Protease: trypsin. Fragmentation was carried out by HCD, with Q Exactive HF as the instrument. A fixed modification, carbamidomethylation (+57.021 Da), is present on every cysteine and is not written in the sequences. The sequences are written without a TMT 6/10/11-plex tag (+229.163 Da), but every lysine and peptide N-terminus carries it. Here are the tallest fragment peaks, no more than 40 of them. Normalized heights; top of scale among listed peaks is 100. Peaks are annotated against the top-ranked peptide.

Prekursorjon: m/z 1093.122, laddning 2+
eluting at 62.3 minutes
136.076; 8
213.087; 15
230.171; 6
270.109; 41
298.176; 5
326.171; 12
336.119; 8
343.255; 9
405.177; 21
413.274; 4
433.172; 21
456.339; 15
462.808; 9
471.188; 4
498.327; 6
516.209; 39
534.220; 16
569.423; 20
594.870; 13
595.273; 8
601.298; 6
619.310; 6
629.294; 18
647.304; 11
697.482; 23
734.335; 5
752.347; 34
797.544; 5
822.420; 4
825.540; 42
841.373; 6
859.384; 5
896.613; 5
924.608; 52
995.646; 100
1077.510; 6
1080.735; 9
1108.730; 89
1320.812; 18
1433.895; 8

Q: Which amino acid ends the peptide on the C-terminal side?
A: S = serine.

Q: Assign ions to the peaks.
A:
- 136.08: Imm-Y
- 213.09: PD internal
- 230.17: whole tag
- 270.11: PGD internal
- 326.17: LPD internal
- 336.12: GDY internal
- 343.26: b1
- 433.17: PGDY internal
- 456.34: b2
- 534.22: PGDYT internal
- 569.42: b3
- 595.27: PDIPGD internal
- 647.30: PGDYTI internal
- 697.48: b4
- 734.34: y7-H2O
- 752.35: y7
- 797.54: a5
- 825.54: b5
- 896.61: a6
- 924.61: b6
- 995.65: b7
- 1077.51: y10
- 1080.74: a8
- 1108.73: b8
- 1320.81: b10
- 1433.90: b11

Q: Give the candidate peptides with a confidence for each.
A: LLLQQVALPDIPGDYTIS
Confidence: 0.99

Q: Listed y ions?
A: y7 and y10.

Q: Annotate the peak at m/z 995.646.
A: Ion b7 is the peak at m/z 995.646: the first 7 residues (LLLQQVA), charge 1+.